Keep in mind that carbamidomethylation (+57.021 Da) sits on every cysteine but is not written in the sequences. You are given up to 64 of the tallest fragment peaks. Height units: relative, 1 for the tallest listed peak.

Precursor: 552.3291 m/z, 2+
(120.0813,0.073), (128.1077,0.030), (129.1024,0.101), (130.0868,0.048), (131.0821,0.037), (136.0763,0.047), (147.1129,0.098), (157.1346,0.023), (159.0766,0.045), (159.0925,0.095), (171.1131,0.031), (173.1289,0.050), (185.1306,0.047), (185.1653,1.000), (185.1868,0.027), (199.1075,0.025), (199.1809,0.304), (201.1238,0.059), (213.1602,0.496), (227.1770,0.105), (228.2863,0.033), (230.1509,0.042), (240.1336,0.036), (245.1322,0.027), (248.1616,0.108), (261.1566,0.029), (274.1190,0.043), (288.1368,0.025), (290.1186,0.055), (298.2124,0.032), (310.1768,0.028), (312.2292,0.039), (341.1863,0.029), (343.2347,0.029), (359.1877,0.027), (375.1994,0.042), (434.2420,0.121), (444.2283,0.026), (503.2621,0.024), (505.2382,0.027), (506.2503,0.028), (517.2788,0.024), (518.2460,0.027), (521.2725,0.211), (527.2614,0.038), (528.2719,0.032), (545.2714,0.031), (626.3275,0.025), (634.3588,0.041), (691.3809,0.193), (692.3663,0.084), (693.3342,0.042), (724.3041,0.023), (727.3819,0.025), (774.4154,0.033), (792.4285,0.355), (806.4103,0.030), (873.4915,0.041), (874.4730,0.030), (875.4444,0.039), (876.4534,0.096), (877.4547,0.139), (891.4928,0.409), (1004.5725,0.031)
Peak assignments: 129.1024 y1-H2O, 130.0868 y1-NH3, 131.0821 int TG-CO, 147.1129 y1, 159.0766 int TG, 159.0925 imm(W), 171.1131 int GI, 173.1289 int VT-CO, 185.1653 a2, 201.1238 int VT, 213.1602 b2, 230.1509 y2-H2O, 248.1616 y2, 274.1190 int SW, 288.1368 int WT, 312.2292 b3, 434.2420 y3, 444.2283 int GISW, 503.2621 y4-H2O, 521.2725 y4, 634.3588 y5, 691.3809 y6, 774.4154 y7-H2O, 792.4285 y7, 873.4915 y8-H2O, 874.4730 y8-NH3, 891.4928 y8, 1004.5725 y9
Candidate peptides:
1) VIVTGISWTK: near certain
Mods: none; Bonds covered: 9 of 9; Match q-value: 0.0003; Protein: Uncharacterized protein (101735573, A0A8R1WKW4); Protein positions: 96-105; Stretches of unproven order: none

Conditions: Sampled organism(s): Bombyx mori. The peptides come from proteins digested with trypsin. Measured on Orbitrap Exploris 480 (HCD).